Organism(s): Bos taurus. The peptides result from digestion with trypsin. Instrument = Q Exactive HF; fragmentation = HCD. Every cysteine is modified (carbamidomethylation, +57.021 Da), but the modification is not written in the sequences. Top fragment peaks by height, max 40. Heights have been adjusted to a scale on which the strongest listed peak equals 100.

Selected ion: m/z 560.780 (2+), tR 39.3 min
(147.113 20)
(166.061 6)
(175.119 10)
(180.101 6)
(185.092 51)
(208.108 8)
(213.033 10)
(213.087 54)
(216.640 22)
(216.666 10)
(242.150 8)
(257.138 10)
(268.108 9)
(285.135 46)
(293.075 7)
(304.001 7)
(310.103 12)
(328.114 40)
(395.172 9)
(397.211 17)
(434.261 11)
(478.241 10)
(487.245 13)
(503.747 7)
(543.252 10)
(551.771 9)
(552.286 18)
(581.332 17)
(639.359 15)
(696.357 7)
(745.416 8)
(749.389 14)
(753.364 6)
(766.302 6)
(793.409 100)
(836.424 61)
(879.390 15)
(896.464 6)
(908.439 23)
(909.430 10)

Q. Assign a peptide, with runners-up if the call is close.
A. FHSFEGQLR [near certain]

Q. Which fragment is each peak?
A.
175.119: y1
749.389: y6
836.424: y7
487.245: y8²⁺
285.135: b2
478.241: y8-H2O²⁺
257.138: a2
551.771: precursor-H2O²⁺